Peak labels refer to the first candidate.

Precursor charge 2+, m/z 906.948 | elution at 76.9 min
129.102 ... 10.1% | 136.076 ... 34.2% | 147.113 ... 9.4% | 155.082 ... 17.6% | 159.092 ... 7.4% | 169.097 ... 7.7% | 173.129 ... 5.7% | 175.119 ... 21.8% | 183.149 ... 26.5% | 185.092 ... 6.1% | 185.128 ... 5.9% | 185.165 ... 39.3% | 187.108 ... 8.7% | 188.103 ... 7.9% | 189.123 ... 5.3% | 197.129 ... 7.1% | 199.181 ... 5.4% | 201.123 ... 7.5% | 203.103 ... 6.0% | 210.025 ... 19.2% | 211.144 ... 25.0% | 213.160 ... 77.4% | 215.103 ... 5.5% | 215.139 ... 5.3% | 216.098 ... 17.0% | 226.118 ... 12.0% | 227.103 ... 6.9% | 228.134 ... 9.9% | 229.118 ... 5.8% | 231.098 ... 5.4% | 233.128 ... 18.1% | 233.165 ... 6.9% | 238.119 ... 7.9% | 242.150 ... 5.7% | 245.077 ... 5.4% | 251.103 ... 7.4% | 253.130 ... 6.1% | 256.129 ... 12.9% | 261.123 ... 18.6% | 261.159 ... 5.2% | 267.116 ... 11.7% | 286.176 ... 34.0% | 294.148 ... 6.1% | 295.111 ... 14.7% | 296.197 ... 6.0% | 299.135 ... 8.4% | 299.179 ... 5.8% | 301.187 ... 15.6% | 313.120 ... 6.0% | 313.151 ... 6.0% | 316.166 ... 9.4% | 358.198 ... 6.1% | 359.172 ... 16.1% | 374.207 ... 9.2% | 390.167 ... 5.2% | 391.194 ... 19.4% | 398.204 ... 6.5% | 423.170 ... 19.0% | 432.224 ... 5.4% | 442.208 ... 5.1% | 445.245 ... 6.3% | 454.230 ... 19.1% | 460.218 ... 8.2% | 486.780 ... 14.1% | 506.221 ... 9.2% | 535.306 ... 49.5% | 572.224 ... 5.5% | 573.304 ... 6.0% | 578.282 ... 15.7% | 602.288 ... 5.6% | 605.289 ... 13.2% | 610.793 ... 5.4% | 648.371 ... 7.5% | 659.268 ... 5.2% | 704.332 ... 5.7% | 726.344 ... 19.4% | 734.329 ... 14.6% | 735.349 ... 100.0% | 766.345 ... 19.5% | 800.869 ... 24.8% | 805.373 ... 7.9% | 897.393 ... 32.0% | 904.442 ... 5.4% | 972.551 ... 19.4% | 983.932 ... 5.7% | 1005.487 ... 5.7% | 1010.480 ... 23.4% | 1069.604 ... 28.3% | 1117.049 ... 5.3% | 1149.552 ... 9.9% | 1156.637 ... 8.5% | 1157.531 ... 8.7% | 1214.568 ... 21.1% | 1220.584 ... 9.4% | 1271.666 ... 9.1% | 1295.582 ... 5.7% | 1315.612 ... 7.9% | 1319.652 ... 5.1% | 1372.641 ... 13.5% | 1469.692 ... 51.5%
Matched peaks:
136.076,imm Y
175.119,y1
185.165,a2
213.160,b2
216.098,int GTG
238.119,int PGT-H2O
256.129,int PGT
313.151,int PGTG
391.194,y3
460.218,int PGTGF
506.221,y4
573.304,int PGTGFL
605.289,y5
726.344,y13-H2O^2
734.329,y6
735.349,y13^2
800.869,y14^2
897.393,y7
1010.480,y8
1214.568,y10
1315.612,y11
1372.641,y12
1469.692,y13
Sequence: VLMPGTGFLYEVDTDR
Confidence: 0.99
Modifications: none
Chemical formula: C81H125N19O26S
Theoretical neutral mass: 1811.8764 Da
Explained intensity: 42%
Bonds covered: 12 of 15
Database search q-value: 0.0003
Protein: VWFA domain-containing protein (PLOB_00037692, A0ABN8P613)
Position in protein: 551-566
Measured neutral mass: 1811.881 Da
Order not shown by the fragments: V1-L2, G7-F8, T14-D15

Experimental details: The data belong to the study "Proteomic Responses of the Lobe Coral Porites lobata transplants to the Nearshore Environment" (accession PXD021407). Source species: Porites lobata. The peptides come from proteins digested with trypsin. Fragment spectra were generated by HCD and measured on Q Exactive.